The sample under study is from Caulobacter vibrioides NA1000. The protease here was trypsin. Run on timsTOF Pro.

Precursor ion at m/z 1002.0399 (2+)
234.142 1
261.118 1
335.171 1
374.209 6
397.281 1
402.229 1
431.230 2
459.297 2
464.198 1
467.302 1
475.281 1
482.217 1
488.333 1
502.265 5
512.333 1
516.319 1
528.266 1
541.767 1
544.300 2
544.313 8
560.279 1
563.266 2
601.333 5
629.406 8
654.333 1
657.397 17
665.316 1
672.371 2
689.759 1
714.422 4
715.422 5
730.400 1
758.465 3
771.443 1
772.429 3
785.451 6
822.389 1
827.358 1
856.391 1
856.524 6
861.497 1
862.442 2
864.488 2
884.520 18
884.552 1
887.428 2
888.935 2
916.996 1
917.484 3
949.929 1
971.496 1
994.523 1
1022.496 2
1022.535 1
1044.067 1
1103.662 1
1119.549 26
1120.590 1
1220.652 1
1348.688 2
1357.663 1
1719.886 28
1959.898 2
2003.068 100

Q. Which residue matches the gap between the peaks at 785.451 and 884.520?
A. The peaks are 99.069 apart, matching valine (V) with residue mass 99.068.

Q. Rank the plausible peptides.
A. LGLPYLGAVPSLGTTVDDSK (confidence 0.99)

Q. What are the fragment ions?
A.
y_2: 234.142
int LPY: 374.209
int GLPY: 431.230
y_4: 464.198
int PYLGA: 502.265
a_5: 516.319
b_5: 544.313
y_11^2: 560.279
y_5: 563.266
int PYLGAV: 601.333
a_6: 629.406
b_6: 657.397
b_7: 714.422
b_8: 785.451
y_8: 822.389
a_9: 856.524
b_9: 884.520
y_18^2: 916.996
y_10: 1022.496
y_11: 1119.549
y_17: 1719.886
p: 2003.068

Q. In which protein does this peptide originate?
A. non-specific protein-tyrosine kinase (CCNA_00163, A0A0H3C4L4), residues 484 to 503.